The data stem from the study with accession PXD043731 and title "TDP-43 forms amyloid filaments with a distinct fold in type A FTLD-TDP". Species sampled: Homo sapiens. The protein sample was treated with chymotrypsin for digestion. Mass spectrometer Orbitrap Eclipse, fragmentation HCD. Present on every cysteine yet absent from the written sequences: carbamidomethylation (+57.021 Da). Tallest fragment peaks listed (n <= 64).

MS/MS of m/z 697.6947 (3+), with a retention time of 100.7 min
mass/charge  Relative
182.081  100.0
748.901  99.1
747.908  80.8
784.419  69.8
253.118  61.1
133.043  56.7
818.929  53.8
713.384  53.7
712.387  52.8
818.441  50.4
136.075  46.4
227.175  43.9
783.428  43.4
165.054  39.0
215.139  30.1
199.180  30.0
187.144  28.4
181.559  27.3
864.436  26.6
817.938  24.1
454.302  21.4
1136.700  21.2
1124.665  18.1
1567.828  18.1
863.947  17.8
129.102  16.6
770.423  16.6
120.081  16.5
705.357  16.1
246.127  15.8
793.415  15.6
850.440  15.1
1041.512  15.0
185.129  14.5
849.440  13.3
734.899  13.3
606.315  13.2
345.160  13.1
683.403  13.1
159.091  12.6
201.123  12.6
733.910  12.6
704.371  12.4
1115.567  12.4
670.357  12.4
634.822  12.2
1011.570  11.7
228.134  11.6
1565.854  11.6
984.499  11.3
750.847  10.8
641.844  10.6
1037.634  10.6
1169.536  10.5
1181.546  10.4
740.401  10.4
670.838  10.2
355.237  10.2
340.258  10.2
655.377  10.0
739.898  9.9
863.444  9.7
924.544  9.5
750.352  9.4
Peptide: IILNPHVHLVGDDAACIAY (99%)
PTMs: only the fixed ones
Formula: C94H147N25O27S
Calculated mass: 2090.0619 Da
Cleavages seen: 12 of 18
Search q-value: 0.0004
Protein: Calcium/calmodulin-dependent protein kinase type II subunit delta (CAMK2D, Q13557)
Residues: 413-431
Specificity: one end was not made by the enzyme
Stretches of unproven order: P5-H8, G11-D13
Fragment ions: 133.04 -> C(cam) immonium | 136.08 -> Y immonium | 182.08 -> y1 | 199.18 -> a2 | 227.18 -> b2 | 253.12 -> y2 | 340.26 -> b3 | 345.16 -> internal-ACI | 454.30 -> b4 | 683.40 -> internal-PHVHLV | 712.39 -> b13^2+ | 747.91 -> b14^2+ | 783.43 -> b15^2+ | 863.44 -> b16^2+ | 863.95 -> b16^2+ isotope | 924.54 -> b8 | 1037.63 -> b9 | 1136.70 -> b10 | 1565.85 -> b15